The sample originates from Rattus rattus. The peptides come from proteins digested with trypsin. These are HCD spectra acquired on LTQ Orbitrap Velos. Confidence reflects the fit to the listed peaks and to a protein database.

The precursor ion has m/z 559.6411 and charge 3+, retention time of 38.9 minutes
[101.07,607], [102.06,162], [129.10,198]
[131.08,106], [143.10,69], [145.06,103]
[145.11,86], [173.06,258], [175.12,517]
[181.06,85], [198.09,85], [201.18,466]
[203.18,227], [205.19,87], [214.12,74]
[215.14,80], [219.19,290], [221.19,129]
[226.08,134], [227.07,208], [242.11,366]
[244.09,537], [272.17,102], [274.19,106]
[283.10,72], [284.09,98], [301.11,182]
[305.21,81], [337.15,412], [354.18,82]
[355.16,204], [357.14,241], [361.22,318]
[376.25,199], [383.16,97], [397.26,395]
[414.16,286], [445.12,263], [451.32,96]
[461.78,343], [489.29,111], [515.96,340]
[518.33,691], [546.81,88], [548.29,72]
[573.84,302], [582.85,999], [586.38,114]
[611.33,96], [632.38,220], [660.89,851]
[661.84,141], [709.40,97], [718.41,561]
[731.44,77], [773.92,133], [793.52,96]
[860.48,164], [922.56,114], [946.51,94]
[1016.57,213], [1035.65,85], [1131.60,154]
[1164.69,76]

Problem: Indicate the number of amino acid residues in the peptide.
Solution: 12 residues long.

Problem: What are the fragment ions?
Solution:
y1: 175.12
y2: 274.19
y3: 361.22
y4: 793.52
y4++: 397.26
y5: 922.56
y5++: 461.78
y6: 1035.65
y6++: 518.33
y7: 1164.69
y7++: 582.85
y8++: 632.38
y9++: 660.89
y10++: 718.41
b2: 242.11
b3: 357.14
b4: 414.16
y7-H2O++: 573.84
y10-H2O++: 709.40
y11-NH3++: 773.92
a2: 214.12
internal-DG-CO: 145.06
internal-DG: 173.06
internal-QD: 244.09
internal-QDG: 301.11
immonium Q: 101.07
immonium E: 102.06
intact tag: 305.21

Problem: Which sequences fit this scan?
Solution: (ac)-AQDGVELEK(itraq8)SVR
Reliability: 99%

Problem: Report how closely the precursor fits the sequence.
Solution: Compared with the calculated m/z (559.6422), the error amounts to -2.0 ppm.

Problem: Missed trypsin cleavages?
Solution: 1, located after K9.

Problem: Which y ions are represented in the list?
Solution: y1, y2, y3, y4, y5, y6, y7, y8, y9 and y10.